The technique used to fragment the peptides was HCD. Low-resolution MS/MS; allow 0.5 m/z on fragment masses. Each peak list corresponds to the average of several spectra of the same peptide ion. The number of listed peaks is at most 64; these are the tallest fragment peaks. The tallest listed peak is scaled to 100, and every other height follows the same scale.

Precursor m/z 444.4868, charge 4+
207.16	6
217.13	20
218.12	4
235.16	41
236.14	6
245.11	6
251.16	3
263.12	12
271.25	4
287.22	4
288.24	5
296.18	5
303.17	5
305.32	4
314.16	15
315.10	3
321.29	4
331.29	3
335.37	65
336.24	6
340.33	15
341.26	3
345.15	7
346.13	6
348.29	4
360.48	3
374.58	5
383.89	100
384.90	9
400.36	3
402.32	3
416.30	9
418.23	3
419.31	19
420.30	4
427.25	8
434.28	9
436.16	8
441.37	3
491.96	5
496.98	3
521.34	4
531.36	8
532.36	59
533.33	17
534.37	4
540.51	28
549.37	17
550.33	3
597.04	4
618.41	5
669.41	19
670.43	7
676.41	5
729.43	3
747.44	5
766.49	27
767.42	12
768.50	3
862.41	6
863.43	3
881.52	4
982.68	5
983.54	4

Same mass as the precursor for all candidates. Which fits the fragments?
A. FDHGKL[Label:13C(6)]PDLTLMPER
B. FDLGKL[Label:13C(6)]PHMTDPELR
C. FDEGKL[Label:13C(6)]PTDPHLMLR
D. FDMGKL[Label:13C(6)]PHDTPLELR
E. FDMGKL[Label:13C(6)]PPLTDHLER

(C)
Totals of matched b and y ions: 5 for A, 7 for B, 18 for C, 7 for D and 4 for E.

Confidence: 0.99
Labelled peaks:
- a2, 235.16
- b2-H2O, 245.11
- b2, 263.12
- y2-NH3, 271.25
- y2, 288.24
- y5 2+, 335.37
- y6 2+, 383.89
- y3, 419.31
- y3 M+1, 420.30
- y7 2+, 441.37
- y8 2+, 491.96
- y9-H2O 2+, 531.36
- y4, 532.36
- y4 M+1, 533.33
- y9 2+, 540.51
- a5, 549.37
- y5, 669.41
- y5 M+1, 670.43
- y6, 766.49
- y6 M+1, 767.42
- y7, 881.52
- y8, 982.68
- y8 M+1, 983.54